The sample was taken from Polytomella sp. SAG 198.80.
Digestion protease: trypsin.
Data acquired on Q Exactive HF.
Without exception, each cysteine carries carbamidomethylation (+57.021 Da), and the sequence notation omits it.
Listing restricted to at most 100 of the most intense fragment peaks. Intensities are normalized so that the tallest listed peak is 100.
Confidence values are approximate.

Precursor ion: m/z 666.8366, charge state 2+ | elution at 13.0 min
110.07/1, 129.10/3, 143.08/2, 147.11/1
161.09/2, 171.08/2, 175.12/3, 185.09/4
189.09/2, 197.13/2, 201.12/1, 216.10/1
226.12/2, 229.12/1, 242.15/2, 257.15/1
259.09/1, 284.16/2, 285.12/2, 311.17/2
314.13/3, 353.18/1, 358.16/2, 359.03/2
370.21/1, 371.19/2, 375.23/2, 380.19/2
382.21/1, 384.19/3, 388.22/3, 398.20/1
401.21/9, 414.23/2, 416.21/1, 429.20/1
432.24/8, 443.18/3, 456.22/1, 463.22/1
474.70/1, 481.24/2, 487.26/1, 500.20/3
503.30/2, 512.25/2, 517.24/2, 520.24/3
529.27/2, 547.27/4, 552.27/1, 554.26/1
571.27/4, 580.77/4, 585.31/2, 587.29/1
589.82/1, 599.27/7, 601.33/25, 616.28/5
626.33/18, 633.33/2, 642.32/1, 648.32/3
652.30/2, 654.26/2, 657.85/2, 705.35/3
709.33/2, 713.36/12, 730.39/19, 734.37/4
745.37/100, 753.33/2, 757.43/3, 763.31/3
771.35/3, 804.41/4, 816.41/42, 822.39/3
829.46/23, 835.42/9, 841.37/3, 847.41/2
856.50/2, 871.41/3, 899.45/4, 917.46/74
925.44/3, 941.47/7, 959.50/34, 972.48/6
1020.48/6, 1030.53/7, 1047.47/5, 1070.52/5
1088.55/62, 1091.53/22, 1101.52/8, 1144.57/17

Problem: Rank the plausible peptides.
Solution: STGGLTAPTDEGVK, 0.99

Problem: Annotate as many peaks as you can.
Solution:
129.10 → y1-18
147.11 → y1
161.09 → a2
171.08 → b2-18
189.09 → b2
216.10 → int TGG
285.12 → b4-18
314.13 → int PTD
371.19 → int TAPT
388.22 → a5
398.20 → b5-18
414.23 → y4-18
416.21 → b5
432.24 → y4
443.18 → int PTDE
500.20 → int PTDEG
547.27 → y5
599.27 → int PTDEGV
648.32 → y6
745.37 → y7
816.41 → y8
899.45 → y9-18
917.46 → y9
1030.53 → y10
1144.57 → y12

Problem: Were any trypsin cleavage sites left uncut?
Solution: None were missed.